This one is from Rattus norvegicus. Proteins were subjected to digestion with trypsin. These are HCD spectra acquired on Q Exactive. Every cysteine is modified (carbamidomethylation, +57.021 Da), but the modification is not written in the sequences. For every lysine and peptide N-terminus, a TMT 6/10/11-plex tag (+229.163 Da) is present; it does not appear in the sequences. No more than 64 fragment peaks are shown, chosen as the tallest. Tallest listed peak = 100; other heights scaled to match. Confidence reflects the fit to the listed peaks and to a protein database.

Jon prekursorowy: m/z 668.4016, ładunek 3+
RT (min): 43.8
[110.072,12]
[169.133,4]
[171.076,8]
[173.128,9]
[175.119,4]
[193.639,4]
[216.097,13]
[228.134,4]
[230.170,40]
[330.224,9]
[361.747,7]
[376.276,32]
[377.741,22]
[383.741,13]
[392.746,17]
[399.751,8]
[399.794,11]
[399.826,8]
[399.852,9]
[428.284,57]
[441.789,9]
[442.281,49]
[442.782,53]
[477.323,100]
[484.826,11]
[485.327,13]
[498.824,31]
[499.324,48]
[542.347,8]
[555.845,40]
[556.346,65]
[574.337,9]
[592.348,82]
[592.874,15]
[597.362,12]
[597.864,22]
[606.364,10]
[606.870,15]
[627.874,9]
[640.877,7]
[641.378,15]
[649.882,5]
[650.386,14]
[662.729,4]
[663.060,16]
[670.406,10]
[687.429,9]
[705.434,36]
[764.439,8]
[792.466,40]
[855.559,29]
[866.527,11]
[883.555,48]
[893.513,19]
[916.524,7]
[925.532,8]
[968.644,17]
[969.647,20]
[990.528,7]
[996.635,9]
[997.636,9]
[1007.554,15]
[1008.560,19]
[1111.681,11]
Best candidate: RLTSPVINTSLDTK
P(correct): 0.99
Runners-up: none
Modified residues: only the fixed ones
Calculated monoisotopic mass: 2002.1828 Da
Precursor error: +0.1 ppm
Intensity explained: 64%
Bond coverage: 11 of 13
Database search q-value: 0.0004
Protein: Ankyrin repeat domain 13a (Ankrd13a, A0A8I5ZL63)
Position in protein: 445-458
Taxon: Rattus norvegicus
Residues whose order the peaks leave open: L2-S4
Fragment ions: 193.639 (b_1(2+)), 216.097 (int. NT), 228.134 (int. IN), 230.170 (cleaved tag), 376.276 (y_1), 383.741 (b_5-H2O(2+)), 392.746 (b_5(2+)), 442.281 (b_6(2+)), 442.782 (b_6(2+) isotope), 477.323 (y_2), 498.824 (b_7(2+)), 555.845 (b_8(2+)), 574.337 (y_3-H2O), 592.348 (y_3), 597.362 (b_9-H2O(2+)), 606.364 (b_9(2+)), 640.877 (b_10-H2O(2+)), 649.882 (b_10(2+)), 662.729 (precursor-NH3(3+)), 670.406 (b_4-NH3), 687.429 (b_4), 705.434 (y_4), 792.466 (y_5), 855.559 (a_6), 866.527 (b_6-NH3), 883.555 (b_6), 893.513 (y_6), 968.644 (a_7), 969.647 (a_7 isotope), 990.528 (y_7-NH3), 996.635 (b_7), 997.636 (b_7 isotope), 1007.554 (y_7), 1008.560 (y_7 isotope)